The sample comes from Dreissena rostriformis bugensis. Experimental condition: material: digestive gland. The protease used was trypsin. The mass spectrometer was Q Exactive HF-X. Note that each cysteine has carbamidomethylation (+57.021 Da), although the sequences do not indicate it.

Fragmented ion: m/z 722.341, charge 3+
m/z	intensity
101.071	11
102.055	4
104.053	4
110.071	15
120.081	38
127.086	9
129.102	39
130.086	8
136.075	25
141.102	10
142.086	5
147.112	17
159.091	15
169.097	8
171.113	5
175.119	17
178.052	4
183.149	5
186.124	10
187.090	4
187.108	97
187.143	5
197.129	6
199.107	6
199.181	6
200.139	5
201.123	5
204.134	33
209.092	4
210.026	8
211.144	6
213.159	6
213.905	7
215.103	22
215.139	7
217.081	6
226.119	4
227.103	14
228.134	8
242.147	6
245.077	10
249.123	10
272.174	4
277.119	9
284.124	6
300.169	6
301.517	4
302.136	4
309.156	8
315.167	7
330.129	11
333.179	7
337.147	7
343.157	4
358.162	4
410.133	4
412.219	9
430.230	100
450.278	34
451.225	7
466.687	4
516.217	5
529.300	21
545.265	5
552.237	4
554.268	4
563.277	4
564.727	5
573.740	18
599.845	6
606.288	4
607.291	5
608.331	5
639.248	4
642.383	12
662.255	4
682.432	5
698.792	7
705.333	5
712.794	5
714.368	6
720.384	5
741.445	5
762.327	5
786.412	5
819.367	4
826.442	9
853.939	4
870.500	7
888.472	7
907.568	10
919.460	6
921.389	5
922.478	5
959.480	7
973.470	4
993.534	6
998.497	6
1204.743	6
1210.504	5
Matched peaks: E immonium (102.055); M immonium (104.053); H immonium (110.071); F immonium (120.081); y1-H2O (129.102); y1-NH3 (130.086); Y immonium (136.075); y1 (147.112); y2-H2O (186.124); a2 (187.108); internal-VP (197.129); internal-PE-CO (199.107); y2 (204.134); internal-PE-H2O (209.092); internal-VL (213.159); b2 (215.103); internal-DE-CO (217.081); internal-PE (227.103); internal-DE (245.077); internal-PEG (284.124); a3 (302.136); y3-H2O (315.167); b3 (330.129); y3 (333.179); y4-H2O (412.219); y4 (430.230); b9 2+ (516.217); y5 (529.300); b10-H2O 2+ (564.727); b10 2+ (573.740); y6 (642.383); b12 2+ (712.794); y7 (741.445); b13 2+ (762.327); y15 2+ (853.939); y8-H2O (870.500)
Sequences that fit:
* DVDEGKYHSDMFVLVPEGK: 0.90
Mods: none
Elemental formula: C96H145N23O32S
Bonds covered: 12 of 18
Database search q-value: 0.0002
From protein: Kelch domain containing 4 (DPMN_070621, A0A9D4BP30)
Position in protein: 302-320